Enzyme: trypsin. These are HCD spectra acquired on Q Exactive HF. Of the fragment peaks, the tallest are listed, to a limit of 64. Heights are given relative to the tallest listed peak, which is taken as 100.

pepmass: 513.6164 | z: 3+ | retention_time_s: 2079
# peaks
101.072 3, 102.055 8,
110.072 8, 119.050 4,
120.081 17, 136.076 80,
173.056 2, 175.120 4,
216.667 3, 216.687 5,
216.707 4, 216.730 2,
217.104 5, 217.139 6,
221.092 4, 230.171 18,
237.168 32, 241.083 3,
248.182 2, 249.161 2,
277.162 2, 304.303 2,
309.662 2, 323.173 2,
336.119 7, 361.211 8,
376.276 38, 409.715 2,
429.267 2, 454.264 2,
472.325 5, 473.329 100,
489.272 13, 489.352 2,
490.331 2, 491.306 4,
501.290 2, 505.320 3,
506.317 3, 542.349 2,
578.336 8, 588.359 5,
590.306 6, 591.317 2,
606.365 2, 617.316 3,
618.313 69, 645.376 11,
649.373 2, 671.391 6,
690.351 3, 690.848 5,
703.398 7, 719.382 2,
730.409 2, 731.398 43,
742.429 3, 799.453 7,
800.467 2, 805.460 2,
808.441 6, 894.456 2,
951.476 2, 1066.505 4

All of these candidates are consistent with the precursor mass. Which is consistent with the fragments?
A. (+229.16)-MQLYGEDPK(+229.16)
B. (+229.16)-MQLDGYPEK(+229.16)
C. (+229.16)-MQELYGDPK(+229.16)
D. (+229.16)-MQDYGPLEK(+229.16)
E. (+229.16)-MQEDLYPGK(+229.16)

The answer is (+229.16)-MQELYGDPK(+229.16), option C. Counting the matched b and y ions gives 8 for A, 4 for B, 13 for C, 4 for D and 4 for E.

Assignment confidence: firm
Peak identities:
  101.07 imm(Q)
  102.06 imm(E)
  136.08 imm(Y)
  173.06 int GD
  221.09 int YG
  230.17 intact tag
  237.17 y2²⁺
  336.12 int YGD
  361.21 b1
  376.28 y1
  473.33 y2
  489.27 b2
  588.36 y3
  618.31 b3
  645.38 y4
  703.40 a4
  731.40 b4
  808.44 y5
  894.46 b5
  951.48 b6
  1066.51 b7